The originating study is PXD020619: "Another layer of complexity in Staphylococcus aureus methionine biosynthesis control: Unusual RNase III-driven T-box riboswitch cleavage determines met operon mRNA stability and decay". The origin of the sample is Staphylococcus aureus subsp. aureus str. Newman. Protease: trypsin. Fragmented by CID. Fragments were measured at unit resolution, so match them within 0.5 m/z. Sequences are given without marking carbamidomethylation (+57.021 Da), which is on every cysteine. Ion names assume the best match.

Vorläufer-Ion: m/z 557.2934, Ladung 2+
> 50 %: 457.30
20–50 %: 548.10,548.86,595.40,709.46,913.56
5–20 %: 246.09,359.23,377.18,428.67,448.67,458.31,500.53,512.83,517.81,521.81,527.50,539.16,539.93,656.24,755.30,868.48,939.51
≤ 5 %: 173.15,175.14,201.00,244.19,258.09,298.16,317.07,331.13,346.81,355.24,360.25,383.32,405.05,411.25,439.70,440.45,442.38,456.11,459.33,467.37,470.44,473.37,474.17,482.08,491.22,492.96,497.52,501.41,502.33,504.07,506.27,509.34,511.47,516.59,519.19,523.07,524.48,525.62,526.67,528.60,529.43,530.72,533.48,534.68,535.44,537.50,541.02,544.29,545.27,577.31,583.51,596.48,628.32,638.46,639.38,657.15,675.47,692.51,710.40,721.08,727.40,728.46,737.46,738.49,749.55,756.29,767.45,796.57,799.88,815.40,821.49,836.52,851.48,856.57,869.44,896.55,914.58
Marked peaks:
- y(2) +AR, 246.09
- y(3) +I, 359.23
- y(4) +V, 458.31
- y(5) +H, 595.40
- y(5)(2+), 298.16
- y(6) +N, 709.46
- y(6)(2+), 355.24
- y(7) +F, 856.57
- y(8) +G, 913.56
- y(8)(2+), 457.30
- y(9)(2+) +E, 521.81
- b(2) +AE, 201.00
- b(3) +G, 258.09
- b(5) +FN, 519.19
- b(6) +H, 656.24
- b(7) +V, 755.30
- b(8) +I, 868.48
- b(9) +A, 939.51
- y(8)-NH3, 896.55
- y(9)-H2O(2+), 512.83
- a(4), 377.18
- a(6), 628.32
- a(7), 727.40
- precursor-H2O(2+), 548.10
- y(3) isotope, 360.25
- y(4) isotope, 459.33
- y(5) isotope, 596.48
- b(6) isotope, 657.15
- y(6) isotope, 710.40
- b(7) isotope, 756.29
- b(8) isotope, 869.44
- y(8) isotope, 914.58
Assignment: AEGFNHVIAR (confidence 99%)
Modified residues: none; Molecular formula: C49H76N16O14; Calculated mass: 1112.5727 Da; Mass error: -0.4 ppm; Share of listed intensity explained: 62%; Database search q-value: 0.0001; Protein: Aminotransferase, class V (NWMN_1616, A0A0H3K8Z8); Protein's organism: Staphylococcus aureus; Precursor neutral mass: 1112.572 Da; Stretches of unproven order: none